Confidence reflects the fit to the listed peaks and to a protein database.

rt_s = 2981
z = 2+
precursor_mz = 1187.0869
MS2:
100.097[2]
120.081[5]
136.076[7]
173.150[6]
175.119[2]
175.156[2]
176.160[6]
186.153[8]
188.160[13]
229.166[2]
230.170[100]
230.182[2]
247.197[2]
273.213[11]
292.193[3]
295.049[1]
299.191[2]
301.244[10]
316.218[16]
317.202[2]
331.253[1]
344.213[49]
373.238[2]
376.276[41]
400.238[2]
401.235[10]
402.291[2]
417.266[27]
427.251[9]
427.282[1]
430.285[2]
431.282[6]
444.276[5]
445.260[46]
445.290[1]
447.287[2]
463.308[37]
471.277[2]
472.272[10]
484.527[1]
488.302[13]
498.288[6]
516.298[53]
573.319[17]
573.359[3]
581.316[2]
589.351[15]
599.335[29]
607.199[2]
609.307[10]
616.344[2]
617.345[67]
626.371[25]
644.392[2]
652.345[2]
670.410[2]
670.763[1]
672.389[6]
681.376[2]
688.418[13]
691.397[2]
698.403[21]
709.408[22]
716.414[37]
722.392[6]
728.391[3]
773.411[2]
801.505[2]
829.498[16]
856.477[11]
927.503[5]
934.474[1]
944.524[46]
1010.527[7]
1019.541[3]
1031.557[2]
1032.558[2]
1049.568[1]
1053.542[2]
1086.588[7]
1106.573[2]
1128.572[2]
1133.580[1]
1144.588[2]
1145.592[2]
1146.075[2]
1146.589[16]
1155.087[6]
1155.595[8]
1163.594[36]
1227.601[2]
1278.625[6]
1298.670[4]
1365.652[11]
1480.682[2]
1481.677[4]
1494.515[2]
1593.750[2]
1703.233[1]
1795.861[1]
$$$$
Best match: [+229.1629]-NTATVLDSDGSYFM[+15.9949]YSK[+229.1629]
Match probability: 99%
Chemical formula: C99[13C]8H163N21[15N]2O35S
Theoretical neutral mass: 2372.1612 Da
Intensity explained: 79%
Bonds covered: 13 of 16
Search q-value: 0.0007
Neutral mass: 2372.159 Da
Residues whose order the peaks leave open: G10-F13
Explained peaks:
120.081: immonium F
136.076: immonium Y
230.170: cleaved tag
316.218: a1+
344.213: b1+
376.276: y1+
417.266: a2+
427.251: b2-H2O+
445.260: b2+
463.308: y2+
488.302: a3+
498.288: b3-H2O+
516.298: b3+
589.351: a4+
599.335: b4-H2O+
617.345: b4+
626.371: y3+
688.418: a5+
698.403: b5-H2O+
709.408: y4-CH4SO+
716.414: b5+
773.411: y4+
801.505: a6+
829.498: b6+
856.477: y5-CH4SO+
927.503: b7-NH3+
944.524: b7+
1019.541: y6-CH4SO+
1031.557: b8+
1032.558: b8+ 13C
1106.573: y7-CH4SO+
1128.572: b9-H2O+
1146.589: b9+
1155.087: parent-CH4SO++
1155.595: parent-CH4SO++ 13C
1163.594: y8-CH4SO+
1227.601: y8+
1278.625: y9-CH4SO+
1365.652: y10-CH4SO+
1480.682: y11-CH4SO+

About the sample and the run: Source species: Mus musculus. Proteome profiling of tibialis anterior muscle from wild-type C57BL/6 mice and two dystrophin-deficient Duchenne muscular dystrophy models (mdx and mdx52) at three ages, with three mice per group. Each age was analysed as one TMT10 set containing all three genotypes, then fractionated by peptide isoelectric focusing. Sample conditions: strain: C57BL/6 background; material: tibialis anterior muscle; health: mixed: healthy and Duchenne muscular dystrophy models; time: 80 weeks of age; multiplexed genotypes: wild type, mdx, mdx52 (3 mice each); fraction: IEF fraction 14. Proteolytic enzyme: trypsin. Instrument and fragmentation method: Q Exactive, HCD.